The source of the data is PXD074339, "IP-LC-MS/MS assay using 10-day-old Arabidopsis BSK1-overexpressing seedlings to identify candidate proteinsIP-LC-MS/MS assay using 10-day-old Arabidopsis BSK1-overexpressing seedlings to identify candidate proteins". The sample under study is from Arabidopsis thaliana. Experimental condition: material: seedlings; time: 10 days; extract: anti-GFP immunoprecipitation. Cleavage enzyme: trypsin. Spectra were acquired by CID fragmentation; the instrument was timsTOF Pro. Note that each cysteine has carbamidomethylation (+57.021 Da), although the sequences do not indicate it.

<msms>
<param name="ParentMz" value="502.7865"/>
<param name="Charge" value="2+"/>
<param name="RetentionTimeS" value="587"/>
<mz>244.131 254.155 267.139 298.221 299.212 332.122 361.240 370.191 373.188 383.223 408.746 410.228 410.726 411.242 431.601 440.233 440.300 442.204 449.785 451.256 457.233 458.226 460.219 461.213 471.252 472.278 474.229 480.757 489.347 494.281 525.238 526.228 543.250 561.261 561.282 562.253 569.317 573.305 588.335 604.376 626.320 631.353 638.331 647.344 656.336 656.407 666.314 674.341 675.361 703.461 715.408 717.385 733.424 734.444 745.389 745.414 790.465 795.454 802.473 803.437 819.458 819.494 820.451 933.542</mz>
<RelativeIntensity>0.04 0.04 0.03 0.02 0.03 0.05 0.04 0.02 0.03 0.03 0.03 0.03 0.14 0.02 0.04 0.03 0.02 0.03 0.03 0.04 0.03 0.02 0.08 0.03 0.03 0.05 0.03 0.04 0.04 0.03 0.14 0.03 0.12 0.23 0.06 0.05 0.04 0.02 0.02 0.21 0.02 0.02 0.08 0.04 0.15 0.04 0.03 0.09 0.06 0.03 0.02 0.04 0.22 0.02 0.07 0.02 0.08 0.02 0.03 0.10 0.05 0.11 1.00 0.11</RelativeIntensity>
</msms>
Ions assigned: internal-DK 244.131, b3-H2O 254.155, y3 361.240, b7++ 373.188, y7++ 410.726, internal-EDKT 474.229, y4 489.347, precursor-NH3++ 494.281, y5 604.376, b6-H2O 626.320, y6-H2O 715.408, a7 717.385, y6 733.424, b7 745.389, y7-NH3 803.437, y7 820.451, y8 933.542
Best match: AISEDKTIK [0.99]
Modified residues: none; Chemical formula: C43H77N11O16; Intensity explained: 48%; Stretches of unproven order: I8-K9